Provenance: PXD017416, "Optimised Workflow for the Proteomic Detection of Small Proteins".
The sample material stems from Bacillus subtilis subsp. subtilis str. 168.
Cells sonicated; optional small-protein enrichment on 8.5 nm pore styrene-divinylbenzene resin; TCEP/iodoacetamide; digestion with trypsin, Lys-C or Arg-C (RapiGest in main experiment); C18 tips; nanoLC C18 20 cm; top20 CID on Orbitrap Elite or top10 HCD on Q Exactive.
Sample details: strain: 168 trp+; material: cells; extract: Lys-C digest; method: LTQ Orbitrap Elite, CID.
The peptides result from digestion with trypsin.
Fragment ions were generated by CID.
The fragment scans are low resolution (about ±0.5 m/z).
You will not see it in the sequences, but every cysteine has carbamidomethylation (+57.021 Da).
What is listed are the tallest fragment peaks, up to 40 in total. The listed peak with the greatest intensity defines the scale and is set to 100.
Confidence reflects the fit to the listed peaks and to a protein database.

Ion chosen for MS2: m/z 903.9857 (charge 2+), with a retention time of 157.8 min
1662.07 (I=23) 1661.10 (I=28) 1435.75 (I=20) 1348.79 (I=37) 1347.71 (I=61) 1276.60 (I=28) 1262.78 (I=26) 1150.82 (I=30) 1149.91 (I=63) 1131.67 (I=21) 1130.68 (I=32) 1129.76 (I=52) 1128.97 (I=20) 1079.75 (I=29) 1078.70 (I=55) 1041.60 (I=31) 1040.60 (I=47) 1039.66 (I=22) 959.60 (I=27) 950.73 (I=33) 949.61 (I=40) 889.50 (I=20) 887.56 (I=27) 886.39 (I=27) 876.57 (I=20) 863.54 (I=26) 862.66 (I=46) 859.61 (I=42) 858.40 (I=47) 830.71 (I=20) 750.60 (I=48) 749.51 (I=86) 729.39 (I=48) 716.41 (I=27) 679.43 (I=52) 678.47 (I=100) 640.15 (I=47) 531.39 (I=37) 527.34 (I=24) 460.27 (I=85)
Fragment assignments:
y4	460.27
b4-H2O	527.34
y5	531.39
y6	678.47
y6 M+1	679.43
b6	729.39
y7	749.51
y7 M+1	750.60
b7	858.40
y8	862.66
y8 M+1	863.54
y9	949.61
y10	1078.70
y10 M+1	1079.75
y12	1262.78
b11	1276.60
b12	1347.71
b12 M+1	1348.79
b15	1661.10
b15 M+1	1662.07
Assignment: (carb)-VEWSLAESLAFASILK [0.80]
Precursor neutral mass: 1805.957 Da